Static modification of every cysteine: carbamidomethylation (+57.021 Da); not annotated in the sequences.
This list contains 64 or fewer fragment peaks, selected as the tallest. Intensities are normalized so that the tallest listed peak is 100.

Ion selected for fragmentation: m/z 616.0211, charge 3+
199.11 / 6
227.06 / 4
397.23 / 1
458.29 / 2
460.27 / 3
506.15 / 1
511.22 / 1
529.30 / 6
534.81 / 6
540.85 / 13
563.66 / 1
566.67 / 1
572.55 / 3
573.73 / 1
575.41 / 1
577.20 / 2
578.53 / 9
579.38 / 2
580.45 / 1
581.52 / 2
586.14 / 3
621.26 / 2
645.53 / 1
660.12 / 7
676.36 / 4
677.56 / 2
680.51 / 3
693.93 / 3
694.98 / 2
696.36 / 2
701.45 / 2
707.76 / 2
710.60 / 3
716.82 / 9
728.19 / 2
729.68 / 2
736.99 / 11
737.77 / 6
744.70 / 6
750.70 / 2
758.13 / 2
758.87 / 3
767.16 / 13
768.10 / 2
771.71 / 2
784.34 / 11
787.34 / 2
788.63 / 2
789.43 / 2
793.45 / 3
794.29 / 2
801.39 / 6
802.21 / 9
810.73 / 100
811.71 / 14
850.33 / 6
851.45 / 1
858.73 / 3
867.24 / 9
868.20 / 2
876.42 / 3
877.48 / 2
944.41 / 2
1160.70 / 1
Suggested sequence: LLSTLDAKKSLTDKALE, probability 0.99
Modifications: none | Molecular formula: C81H144N20O28 | Calculated mass: 1845.0459 Da | Precursor error: -2.4 ppm | Bond coverage: 10 of 16 | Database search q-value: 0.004 | Protein: Hydroxymethylglutaryl-CoA synthase (hcs1, P54874) | Protein positions: 284-300 | Species: Schizosaccharomyces pombe | Order not fixed by the main ion series: D6-K9, S10-L11, T12-D13, K14-A15
Fragment matches:
a2 199.11
b2 227.06
y4 460.27
y15(3+) 540.85
y16(3+) 578.53
b11(2+) 586.14
y12(2+) 660.12
y6 676.36
b13(2+) 693.93
b7-H2O 696.36
y13(2+) 716.82
y14(2+) 767.16
b15-H2O(2+) 784.34
b15(2+) 793.45
y15-H2O(2+) 801.39
y15(2+) 810.73
b16(2+) 850.33
y16(2+) 867.24
y8 876.42

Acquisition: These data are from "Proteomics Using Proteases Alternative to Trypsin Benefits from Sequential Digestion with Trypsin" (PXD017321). Sampled organism(s): Schizosaccharomyces pombe OY26. Recorded for this sample: strain: oy26; material: whole cell lysate; extract: in-gel digest with GluC. The digesting enzyme was Glu-C. Mass spectrometer LTQ Orbitrap Elite, fragmentation CID. Fragment m/z values are accurate only to about 0.5.